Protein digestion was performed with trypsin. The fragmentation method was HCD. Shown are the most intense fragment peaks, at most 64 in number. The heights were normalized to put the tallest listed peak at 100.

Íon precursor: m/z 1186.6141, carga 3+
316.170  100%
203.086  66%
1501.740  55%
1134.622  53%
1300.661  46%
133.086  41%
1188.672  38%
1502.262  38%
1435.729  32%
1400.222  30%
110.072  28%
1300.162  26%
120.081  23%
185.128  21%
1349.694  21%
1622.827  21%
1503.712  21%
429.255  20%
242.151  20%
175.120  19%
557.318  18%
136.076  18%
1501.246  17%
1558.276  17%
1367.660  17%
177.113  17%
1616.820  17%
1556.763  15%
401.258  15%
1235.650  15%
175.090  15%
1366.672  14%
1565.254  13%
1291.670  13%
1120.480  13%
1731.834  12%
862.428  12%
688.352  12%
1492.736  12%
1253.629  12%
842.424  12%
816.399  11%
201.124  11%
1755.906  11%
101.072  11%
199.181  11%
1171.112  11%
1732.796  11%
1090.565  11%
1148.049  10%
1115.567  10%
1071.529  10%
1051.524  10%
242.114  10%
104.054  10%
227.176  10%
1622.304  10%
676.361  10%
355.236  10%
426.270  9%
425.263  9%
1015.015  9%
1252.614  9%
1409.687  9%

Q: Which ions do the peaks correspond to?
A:
ion	m/z
y1 +R	175.120
y3 +HL	425.263
y5 +NH	676.361
y7 +GE	862.428
y10 +YNL	1252.614
y11 +N	1366.672
y12 +H	1503.712
y13 +L	1616.820
y14 +D	1731.834
y17++ +ALI	1015.015
y20++ +AIQ	1171.112
y21++ +E	1235.650
y22++ +E	1300.162
y23++ +V	1349.694
y24++ +T	1400.222
y25++ +A	1435.729
y26++ +M	1501.246
y27++ +Q	1565.254
b2 +MA	203.086
b3 +L	316.170
b4 +L	429.255
b5 +Q	557.318
b6 +M	688.352
y26-NH3++	1492.736
y27-NH3++	1556.763
b8-H2O	842.424
b10-NH3	1071.529
b28-H2O++	1558.276
a2	175.090
a4	401.258
internal AL	185.128
internal LL-CO	199.181
internal TV	201.124
internal LL	227.176
internal LQ	242.151
internal LLQ	355.236
internal ALLQ	426.270
Imm-Q	101.072
Imm-M	104.054
Imm-H	110.072
Imm-Y	136.076
y22++ isotope	1300.661
y26++ isotope	1501.740

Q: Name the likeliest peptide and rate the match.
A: MALLQMATVEEAIQALIDLHNYNLGENHHLR
Certainty: highly likely

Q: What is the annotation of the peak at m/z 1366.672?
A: Identity of m/z 1366.672: y11 - the last 11 residues (NYNLGENHHLR), charge 1+.

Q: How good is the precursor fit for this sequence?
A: The expected m/z is 1186.6046, making the error +8.0 ppm.